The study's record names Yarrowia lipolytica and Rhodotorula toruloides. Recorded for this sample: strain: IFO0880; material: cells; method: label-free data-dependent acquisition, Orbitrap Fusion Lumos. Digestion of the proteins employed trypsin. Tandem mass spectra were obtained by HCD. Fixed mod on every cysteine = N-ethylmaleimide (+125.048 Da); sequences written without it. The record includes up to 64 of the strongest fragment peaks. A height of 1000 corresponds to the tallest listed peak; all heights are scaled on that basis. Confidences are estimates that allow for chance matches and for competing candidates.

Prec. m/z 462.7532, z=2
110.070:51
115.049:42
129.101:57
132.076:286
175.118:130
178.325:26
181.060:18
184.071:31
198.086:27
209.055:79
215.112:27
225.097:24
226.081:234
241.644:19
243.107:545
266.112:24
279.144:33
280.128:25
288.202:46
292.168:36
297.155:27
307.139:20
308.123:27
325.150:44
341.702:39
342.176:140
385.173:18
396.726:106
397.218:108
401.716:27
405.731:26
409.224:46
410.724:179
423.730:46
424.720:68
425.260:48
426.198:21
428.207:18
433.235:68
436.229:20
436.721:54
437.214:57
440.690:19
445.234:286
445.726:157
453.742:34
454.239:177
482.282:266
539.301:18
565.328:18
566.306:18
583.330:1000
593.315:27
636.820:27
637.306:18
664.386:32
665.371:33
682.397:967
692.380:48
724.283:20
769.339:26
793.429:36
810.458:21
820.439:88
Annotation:
  110.070 Imm-H
  175.118 y1
  215.112 a2
  225.097 b2-H2O
  226.081 b2-NH3
  241.644 y4++
  243.107 b2
  288.202 y2
  292.168 y5++
  325.150 b3-NH3
  341.702 y6++
  342.176 b3
  396.726 y7-H2O++
  397.218 y7-NH3++
  405.731 y7++
  425.260 y3
  426.198 b4-NH3
  453.742 precursor-H2O++
  454.239 precursor-NH3++
  482.282 y4
  566.306 y5-NH3
  583.330 y5
  637.306 b6
  664.386 y6-H2O
  665.371 y6-NH3
  682.397 y6
  793.429 y7-NH3
  810.458 y7
Possible identities: {"NQVTGHLR": "firm, 99%"}
Chemical formula: C38H65N15O12
Monoisotopic mass: 923.4937 Da
Error: -2.0 ppm
Intensity explained: 67%
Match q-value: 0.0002